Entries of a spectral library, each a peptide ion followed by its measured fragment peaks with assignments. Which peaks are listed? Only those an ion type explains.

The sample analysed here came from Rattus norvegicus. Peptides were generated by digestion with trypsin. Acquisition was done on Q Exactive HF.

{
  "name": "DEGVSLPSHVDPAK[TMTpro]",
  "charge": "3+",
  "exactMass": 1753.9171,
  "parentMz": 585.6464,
  "Mz": [110.071,187.071,217.082,245.077,302.098,304.141,305.214,322.151,352.162,373.172,421.219,451.320,522.357,536.246,619.410,734.437,833.505,970.564,1057.598,1154.650,1354.768,1510.856],
  "int": [49,7,42,50,52,7,11,13,12,7,9,39,16,29,100,49,20,17,9,40,12,8],
  "ann": ["imm H","internal EG","a2","b2","b3","internal PSH-H2O","cleaved tag","internal PSH","internal HVD","internal EGVS","internal PSHV","y1","y2","internal PSHVD","y3","y4","y5","y6","y7","y8","y10","y12"]
}
Match probability: 99%